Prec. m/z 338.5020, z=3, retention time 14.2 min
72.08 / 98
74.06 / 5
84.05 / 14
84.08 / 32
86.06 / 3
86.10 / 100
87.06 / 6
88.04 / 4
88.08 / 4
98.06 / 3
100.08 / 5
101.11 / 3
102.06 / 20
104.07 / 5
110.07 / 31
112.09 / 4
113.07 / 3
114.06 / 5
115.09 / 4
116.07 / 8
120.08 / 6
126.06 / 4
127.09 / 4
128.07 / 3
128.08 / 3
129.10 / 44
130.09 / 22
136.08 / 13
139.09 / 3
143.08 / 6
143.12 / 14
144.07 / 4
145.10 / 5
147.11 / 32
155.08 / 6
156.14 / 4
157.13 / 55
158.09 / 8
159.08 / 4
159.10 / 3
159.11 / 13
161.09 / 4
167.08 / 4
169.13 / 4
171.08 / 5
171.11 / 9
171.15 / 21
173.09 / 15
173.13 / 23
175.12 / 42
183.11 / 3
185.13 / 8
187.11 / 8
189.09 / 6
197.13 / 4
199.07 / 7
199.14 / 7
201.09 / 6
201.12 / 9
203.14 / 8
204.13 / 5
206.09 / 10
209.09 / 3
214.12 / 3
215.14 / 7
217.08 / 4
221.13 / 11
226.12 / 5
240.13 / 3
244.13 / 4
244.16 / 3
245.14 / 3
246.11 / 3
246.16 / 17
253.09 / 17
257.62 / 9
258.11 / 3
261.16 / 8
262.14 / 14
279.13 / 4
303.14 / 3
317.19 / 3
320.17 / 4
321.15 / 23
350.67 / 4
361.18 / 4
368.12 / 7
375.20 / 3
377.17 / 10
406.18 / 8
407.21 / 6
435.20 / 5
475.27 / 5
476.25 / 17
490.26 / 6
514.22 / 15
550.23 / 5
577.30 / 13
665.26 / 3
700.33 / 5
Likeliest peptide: AIESVHDDK [very high]
Modifications: none; Formula: C42H68N12O17; Theoretical neutral mass: 1012.4825 Da; Mass error: +1.6 ppm; Cleavages seen: 6 of 8; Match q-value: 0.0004; Measured neutral mass: 1012.484 Da; Peptide ends: one end was not made by the enzyme
Fragment ions: imm. V at 72.08; y1++ at 74.06; imm. E-H2O at 84.05; imm. K-NH3 at 84.08; imm. L/I at 86.10; imm. D at 88.04; imm. K at 101.11; imm. E at 102.06; imm. H at 110.07; y1-H2O at 129.10; y1-NH3 at 130.09; y1 at 147.11; a2 at 157.13; b2 at 185.13; y3++ at 189.09; y2-H2O at 244.13; y4++ at 257.62; y2 at 262.14; y6++ at 350.67; internal HDD at 368.12; y3 at 377.17; y7-H2O++ at 406.18; y4 at 514.22; y6 at 700.33

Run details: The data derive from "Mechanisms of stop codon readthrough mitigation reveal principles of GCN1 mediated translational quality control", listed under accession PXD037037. Species in the dataset: Caenorhabditis elegans and Homo sapiens. The proteins were cleaved with trypsin. The spectra come from Q Exactive HF, and fragmentation was by HCD.